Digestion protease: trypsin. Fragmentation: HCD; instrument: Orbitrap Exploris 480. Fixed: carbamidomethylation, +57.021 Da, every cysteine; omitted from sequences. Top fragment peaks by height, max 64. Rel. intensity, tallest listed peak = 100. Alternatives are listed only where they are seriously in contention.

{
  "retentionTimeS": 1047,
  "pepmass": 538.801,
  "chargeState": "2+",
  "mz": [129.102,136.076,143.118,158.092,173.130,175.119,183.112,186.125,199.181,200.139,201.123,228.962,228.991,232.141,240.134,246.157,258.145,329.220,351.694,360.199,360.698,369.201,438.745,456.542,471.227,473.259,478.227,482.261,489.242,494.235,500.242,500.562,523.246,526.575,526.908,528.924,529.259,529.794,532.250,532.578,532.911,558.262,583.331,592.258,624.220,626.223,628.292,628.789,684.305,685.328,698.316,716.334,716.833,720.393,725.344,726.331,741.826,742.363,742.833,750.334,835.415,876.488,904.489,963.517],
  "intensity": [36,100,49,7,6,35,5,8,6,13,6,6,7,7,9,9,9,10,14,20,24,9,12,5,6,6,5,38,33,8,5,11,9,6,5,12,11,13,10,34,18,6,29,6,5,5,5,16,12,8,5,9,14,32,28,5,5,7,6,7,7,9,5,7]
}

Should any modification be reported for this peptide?
Modifications to report: none.

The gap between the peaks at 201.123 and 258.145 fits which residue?
A gap of 57.022 fits glycine (G), residue mass 57.021.

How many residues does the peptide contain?
The peptide is 10 residues long.

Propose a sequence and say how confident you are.
1. ISGVHTLHGR: 0.99

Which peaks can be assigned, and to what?
175.119 -> y1, 232.141 -> y2, 369.201 -> y3, 583.331 -> y5, 720.393 -> y6, 360.698 -> y6^2+, 876.488 -> y8, 438.745 -> y8^2+, 963.517 -> y9, 482.261 -> y9^2+, 201.123 -> b2, 258.145 -> b3, 158.092 -> y1-NH3, 351.694 -> y6-H2O^2+, 473.259 -> y9-H2O^2+, 183.112 -> b2-H2O, 240.134 -> b3-H2O, 173.130 -> a2, 529.794 -> precursor-H2O^2+

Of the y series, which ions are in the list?
y1, y2, y3, y5, y6, y8 and y9.

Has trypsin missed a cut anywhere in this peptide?
None.

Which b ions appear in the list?
b2 and b3.